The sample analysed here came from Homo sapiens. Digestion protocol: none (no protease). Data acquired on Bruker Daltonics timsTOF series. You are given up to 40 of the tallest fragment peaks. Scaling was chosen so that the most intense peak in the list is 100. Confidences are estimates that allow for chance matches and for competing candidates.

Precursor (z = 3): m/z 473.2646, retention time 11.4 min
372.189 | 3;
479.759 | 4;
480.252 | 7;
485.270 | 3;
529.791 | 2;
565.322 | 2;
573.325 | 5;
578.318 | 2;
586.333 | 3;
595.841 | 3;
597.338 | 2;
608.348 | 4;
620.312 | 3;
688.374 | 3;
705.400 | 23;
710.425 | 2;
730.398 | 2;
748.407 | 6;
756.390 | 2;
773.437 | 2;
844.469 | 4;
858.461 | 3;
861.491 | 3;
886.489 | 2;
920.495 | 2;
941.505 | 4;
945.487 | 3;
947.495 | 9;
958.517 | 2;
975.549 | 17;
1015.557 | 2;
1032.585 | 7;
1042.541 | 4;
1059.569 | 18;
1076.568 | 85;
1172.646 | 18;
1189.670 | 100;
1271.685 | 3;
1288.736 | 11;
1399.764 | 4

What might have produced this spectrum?
EVITNRPKGFTR
Match confidence: very strong, 99%

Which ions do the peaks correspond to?
479.76 → y8-NH3(2+)
480.25 → y4
529.79 → y9-H2O(2+)
586.33 → y10-H2O(2+)
608.35 → y5
688.37 → y6-NH3
705.40 → y6
844.47 → y7-NH3
861.49 → y7
958.52 → y8-NH3
975.55 → y8
1059.57 → y9-NH3
1076.57 → y9
1172.65 → y10-NH3
1189.67 → y10
1288.74 → y11

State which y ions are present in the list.
y4, y5, y6, y7, y8, y9, y10 and y11.

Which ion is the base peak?
What appears at m/z 1189.670 is y10, namely the last 10 residues (ITNRPKGFTR), charge 1+.